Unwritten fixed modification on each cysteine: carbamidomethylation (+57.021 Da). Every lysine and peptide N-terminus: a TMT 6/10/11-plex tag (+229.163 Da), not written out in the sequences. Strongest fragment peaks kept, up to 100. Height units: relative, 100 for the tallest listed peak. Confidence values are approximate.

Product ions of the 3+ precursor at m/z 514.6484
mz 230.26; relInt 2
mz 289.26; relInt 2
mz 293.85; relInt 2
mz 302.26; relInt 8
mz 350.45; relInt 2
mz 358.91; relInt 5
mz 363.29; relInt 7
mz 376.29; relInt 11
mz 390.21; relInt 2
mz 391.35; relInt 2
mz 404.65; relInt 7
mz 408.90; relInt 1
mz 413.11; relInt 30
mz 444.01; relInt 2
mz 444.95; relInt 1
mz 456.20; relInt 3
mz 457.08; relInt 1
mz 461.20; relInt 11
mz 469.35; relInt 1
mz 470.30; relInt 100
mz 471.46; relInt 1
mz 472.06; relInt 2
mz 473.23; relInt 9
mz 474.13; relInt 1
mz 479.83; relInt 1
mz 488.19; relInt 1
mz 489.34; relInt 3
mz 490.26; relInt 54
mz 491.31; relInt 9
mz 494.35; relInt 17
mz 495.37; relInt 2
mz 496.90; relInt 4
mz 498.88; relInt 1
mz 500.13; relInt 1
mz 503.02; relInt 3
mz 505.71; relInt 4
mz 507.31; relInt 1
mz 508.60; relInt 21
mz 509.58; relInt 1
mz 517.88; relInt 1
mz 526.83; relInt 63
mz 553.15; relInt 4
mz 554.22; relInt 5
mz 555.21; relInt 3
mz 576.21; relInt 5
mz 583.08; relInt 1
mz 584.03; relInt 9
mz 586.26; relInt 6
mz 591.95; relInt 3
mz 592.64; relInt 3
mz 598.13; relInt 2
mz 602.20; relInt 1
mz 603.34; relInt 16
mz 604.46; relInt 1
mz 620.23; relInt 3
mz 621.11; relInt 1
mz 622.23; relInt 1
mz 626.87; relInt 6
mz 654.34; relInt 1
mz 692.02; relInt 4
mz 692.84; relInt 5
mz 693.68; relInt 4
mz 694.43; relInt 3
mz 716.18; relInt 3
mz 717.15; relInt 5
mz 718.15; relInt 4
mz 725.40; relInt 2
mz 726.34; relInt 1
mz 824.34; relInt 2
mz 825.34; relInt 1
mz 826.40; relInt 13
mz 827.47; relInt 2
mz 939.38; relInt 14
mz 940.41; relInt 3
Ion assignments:
376.29,y1
494.35,y7 2+
413.11,b6 2+
584.03,b9 2+
473.23,y2-H2O
461.20,b7-H2O 2+ or b7-NH3 2+
508.60,precursor-H2O 3+
474.13,y2-H2O isotope
Candidate: DPLGNVLIDK (prob. 90%)
Theoretical neutral mass: 1540.9230 Da; Precursor mass error: +0.2 ppm; Bond coverage: 3 of 9; From protein: TBC1 domain family member 21 (Tbc1d21, Q9D9D3); Residues: 133-142; Species: Mus musculus; Observed mass: 1540.923 Da; Order taken from the database: D1-L3, G4-V6, L7-D9

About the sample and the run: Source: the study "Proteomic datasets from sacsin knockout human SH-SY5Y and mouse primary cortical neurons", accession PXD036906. Species: Mus musculus. For digestion, trypsin was used. Precursors were fragmented using CID. MS2 resolution: low (0.5 m/z tolerance).